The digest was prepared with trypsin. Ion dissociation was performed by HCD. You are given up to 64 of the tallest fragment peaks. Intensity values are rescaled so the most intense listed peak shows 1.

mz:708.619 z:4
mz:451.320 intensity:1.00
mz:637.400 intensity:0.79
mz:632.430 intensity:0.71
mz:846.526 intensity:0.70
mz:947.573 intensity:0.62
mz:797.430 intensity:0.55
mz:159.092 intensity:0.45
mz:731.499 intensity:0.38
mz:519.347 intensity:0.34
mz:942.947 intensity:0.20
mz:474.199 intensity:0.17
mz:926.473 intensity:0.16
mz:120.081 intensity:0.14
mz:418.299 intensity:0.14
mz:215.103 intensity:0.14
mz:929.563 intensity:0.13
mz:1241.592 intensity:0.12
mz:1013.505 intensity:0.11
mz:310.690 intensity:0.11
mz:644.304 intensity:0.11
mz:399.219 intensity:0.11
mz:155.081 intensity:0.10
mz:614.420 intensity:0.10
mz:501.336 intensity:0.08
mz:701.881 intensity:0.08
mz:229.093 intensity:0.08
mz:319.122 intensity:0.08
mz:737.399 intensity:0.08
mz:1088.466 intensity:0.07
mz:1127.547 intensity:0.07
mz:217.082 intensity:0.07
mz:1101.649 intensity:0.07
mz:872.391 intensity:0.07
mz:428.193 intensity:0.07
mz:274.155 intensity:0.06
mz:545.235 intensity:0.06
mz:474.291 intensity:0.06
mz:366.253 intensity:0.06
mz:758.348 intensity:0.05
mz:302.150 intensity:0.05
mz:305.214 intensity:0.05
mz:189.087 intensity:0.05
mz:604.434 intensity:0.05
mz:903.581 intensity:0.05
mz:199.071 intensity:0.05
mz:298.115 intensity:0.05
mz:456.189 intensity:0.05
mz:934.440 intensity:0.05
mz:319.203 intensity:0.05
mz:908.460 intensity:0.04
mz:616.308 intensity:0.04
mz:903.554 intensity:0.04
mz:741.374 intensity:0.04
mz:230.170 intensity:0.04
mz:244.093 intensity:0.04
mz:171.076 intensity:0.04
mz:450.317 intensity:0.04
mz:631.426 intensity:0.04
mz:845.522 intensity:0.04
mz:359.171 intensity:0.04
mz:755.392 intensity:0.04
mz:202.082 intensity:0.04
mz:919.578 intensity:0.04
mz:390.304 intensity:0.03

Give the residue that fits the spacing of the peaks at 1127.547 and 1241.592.
It works out to 114.045, which fits asparagine (N) (residue mass 114.043).

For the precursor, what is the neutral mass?
By the relation M = (m/z − 1.00728) × 4, M is 2830.447 Da.

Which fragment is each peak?
451.320  y_1
637.400  y_2
632.430  b_3
846.526  b_5
947.573  b_6
797.430  y_3
159.092  imm W
731.499  b_4
519.347  b_2
942.947  y_14(2+)
474.199  PGFGD internal
926.473  y_4
120.081  imm F
418.299  b_1
215.103  VD internal
929.563  b_6-H2O
1241.592  y_7
1013.505  y_5
310.690  y_2-NH3(2+)
399.219  y_3(2+)
155.081  PG internal
614.420  b_3-H2O
501.336  b_2-H2O
229.093  NN internal
1127.547  y_6
217.082  DT internal
1101.649  b_8
545.235  PGFGDA internal
302.150  PGF internal
305.214  whole tag
189.087  DT-CO internal
604.434  a_3
199.071  DT-H2O internal
934.440  y_14-NH3(2+)
319.203  y_2(2+)
908.460  y_4-H2O
244.093  GDA internal
359.171  PGFG internal
202.082  NS internal
919.578  a_6
390.304  a_1

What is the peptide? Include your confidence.
[TMTpro]-LTIVDTPGFGDAVNNSEC[Carbamidomethyl]WK[TMTpro]
Confidence: 99%

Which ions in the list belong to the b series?
b1, b2, b3, b4, b5, b6 and b8.

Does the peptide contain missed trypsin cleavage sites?
Zero missed sites.